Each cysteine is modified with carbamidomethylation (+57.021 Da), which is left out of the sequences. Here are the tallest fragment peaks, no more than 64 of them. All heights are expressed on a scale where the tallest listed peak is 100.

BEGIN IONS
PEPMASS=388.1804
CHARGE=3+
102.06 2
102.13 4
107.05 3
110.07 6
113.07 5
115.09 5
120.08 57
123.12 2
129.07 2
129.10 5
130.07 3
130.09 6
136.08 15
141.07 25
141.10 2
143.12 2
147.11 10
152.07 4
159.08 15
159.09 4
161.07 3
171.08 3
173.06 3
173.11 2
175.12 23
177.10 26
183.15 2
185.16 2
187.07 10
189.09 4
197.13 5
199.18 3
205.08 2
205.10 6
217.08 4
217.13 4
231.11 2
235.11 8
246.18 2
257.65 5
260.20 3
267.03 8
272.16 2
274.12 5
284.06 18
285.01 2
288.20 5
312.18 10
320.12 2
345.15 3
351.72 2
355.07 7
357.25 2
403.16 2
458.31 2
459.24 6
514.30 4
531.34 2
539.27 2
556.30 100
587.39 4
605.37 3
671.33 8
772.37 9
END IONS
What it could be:
  ADGFTDPFHR, confident
Mods: none
Formula: C52H71N15O16
Theoretical neutral mass: 1161.5203 Da
Matched intensity: 58%
Backbone bonds with an ion: 7 of 9
Protein: Far upstream element-binding protein 3 isoform X1 (fubp3, A0AC58JIU8)
Residues: 21-30
Organism: Danio rerio
Measured neutral mass: 1161.519 Da
Residues whose order the peaks leave open: A1-D2, G3-F4
Ion assignments:
imm. H	110.07
imm. F	120.08
a2+	159.08
int DG	173.06
y1+	175.12
int GF-CO	177.10
b2+	187.07
int TD-CO	189.09
int GF	205.10
int TD	217.08
y2+	312.18
int DGF	320.12
y3+	459.24
y4-NH3+	539.27
y4+	556.30
y5+	671.33
y6+	772.37

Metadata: The sample material stems from Danio rerio. Proteins were subjected to digestion with trypsin. The mass spectrometer used for acquisition was Q Exactive. Fragment m/z values are singly charged equivalents where a charge could be assigned, and as recorded otherwise.